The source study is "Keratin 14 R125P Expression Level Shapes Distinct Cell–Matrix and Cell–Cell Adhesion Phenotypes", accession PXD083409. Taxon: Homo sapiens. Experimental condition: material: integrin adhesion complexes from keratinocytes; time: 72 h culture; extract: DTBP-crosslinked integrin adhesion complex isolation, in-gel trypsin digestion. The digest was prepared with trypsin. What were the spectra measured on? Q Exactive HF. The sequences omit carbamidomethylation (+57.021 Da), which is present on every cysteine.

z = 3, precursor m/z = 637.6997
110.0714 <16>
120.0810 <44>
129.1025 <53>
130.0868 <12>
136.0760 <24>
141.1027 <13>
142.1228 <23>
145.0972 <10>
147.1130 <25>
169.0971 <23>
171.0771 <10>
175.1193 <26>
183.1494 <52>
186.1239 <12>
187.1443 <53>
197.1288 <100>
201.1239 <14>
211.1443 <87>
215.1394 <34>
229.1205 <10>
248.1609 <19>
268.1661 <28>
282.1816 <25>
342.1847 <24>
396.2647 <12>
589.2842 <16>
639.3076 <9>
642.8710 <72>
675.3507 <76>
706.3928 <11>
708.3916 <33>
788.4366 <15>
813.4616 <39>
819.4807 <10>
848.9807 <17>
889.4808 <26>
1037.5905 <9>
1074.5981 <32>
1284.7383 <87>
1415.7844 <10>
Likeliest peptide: ITAPLMPLGKTLPCGLTK
Confidence: 0.99
Modified residues: only the fixed ones
Chemical formula: C86H151N21O23S2
Calculated monoisotopic mass: 1910.0733 Da
Error: +2.1 ppm
Share of listed intensity explained: 83%
Protein: Laminin subunit gamma-2 (LAMC2, Q13753)
Precursor neutral mass: 1910.077 Da
Residues whose order the peaks leave open: I1-T2, P4-L5, P7-L8, G9-K10, P13-L16
Matched peaks: {"b_2-H2O": 197.13, "int. PL": 211.14, "y_12": 1284.74, "y_6": 675.35, "y_12^2+": 642.87, "a_2": 187.14, "y_1-H2O": 129.10, "int. PL-CO": 183.15, "y_15^2+": 813.46, "b_2": 215.14, "y_13^2+": 708.39, "y_10": 1074.60, "b_3-H2O": 268.17, "y_8": 889.48, "int. APL": 282.18, "y_1": 147.11, "int. PLM": 342.18, "int. AP": 169.10, "y_2": 248.16, "y_16^2+": 848.98, "y_7": 788.44, "y_4-NH3^2+": 201.12, "int. AP-CO": 141.10, "y_1-NH3": 130.09, "int. GK": 186.12, "b_7-H2O": 706.39, "y_13": 1415.78, "b_8-H2O": 819.48}